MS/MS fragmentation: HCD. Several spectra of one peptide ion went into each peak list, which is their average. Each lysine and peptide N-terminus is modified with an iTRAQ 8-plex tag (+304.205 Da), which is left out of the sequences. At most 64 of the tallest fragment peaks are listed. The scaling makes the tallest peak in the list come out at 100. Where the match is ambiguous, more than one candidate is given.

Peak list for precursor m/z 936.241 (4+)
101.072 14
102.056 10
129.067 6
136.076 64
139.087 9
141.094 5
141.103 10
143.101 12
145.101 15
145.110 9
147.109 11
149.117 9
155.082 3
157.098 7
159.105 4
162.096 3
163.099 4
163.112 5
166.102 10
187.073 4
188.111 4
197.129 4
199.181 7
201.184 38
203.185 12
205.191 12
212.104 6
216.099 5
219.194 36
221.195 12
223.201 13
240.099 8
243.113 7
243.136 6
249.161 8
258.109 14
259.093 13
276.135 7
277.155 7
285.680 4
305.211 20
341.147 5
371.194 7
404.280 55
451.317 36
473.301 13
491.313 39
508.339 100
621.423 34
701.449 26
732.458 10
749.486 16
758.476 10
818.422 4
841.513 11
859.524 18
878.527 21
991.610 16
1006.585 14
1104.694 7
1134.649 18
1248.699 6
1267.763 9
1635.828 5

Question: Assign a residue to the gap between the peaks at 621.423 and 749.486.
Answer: gap=128.063; residue=glutamine (Q); residue mass=128.059

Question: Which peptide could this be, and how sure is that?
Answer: {"VSPIGTFQNTDNGPNEEADALYLIEQLGK": 0.99}

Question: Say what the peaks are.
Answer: y1 +K (451.317), y2 +G (508.339), y3 +L (621.423), y4 +Q (749.486), y5 +E (878.527), y6 +I (991.610), y7 +L (1104.694), y8 +Y (1267.763), b1 +V (404.280), b2 +S (491.313), b4 +PI (701.449), b5 +G (758.476), b6 +T (859.524), b7 +F (1006.585), b8 +Q (1134.649), b9 +N (1248.699), b13 (1635.828), y4-NH3 (732.458), b2-H2O (473.301), b6-H2O (841.513), internal-GP (155.082), internal-AD (187.073), internal-PN (212.104), internal-NT (216.099), internal-EQ-H2O (240.099), internal-QN (243.113), internal-IE (243.136), internal-LY-CO (249.161), internal-EQ (258.109), internal-EE (259.093), internal-FQ (276.135), internal-LY (277.155), internal-PNE (341.147), internal-IEQ (371.194), imm. Q (101.072), imm. E (102.056), imm. Y (136.076), tag ion (305.211)

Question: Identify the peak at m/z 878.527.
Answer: m/z 878.527 represents y5, namely the last 5 residues (EQLGK), charge 1+.

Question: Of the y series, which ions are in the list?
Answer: y1, y2, y3, y4, y5, y6, y7 and y8.

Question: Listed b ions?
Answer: b1, b2, b4, b5, b6, b7, b8, b9 and b13.